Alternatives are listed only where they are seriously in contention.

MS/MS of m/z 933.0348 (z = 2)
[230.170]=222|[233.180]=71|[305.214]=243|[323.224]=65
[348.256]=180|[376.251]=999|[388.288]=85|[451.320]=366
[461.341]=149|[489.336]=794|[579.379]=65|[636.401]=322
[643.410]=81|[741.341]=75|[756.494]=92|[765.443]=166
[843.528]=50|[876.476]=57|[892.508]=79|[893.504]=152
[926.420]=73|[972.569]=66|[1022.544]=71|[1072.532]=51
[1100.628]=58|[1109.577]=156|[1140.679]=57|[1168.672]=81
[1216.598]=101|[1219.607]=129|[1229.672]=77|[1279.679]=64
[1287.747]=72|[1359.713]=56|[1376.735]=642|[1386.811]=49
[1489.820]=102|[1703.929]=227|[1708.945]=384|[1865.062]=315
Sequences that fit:
1. [TMTpro]-ALPGLSEQEGQK[TMTpro] (99%)
Formula: C69[13C]14H139N17[15N]4O26
Calculated mass: 1864.0551 Da
Bond coverage: 11 of 11
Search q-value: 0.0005
Species: Homo sapiens
Observed mass: 1864.055 Da
Specificity: one end was not made by the enzyme
Fragment ions:
- y1 +K[TMTpro], 451.320
- y2 +Q, 579.379
- y3 +G, 636.401
- y4 +E, 765.443
- y5 +Q, 893.504
- y6 +E, 1022.544
- y7 +S, 1109.577
- y9 +GL, 1279.679
- y10 +P, 1376.735
- y11 +L, 1489.820
- b1 +[TMTpro]-A, 376.251
- b2 +L, 489.336
- b4 +PG, 643.410
- b5 +L, 756.494
- b6 +S, 843.528
- b7 +E, 972.569
- b8 +Q, 1100.628
- b9 +E, 1229.672
- y5-NH3, 876.476
- y10-NH3, 1359.713
- a1, 348.256
- a2, 461.341
- p, 1865.062
- whole tag, 305.214

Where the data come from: The sample was taken from Homo sapiens. enzyme=trypsin. Note that the instrument was Q Exactive HF-X. Peaks come from MaxQuant's processed lists, in which most multiply charged fragments are given as 1+.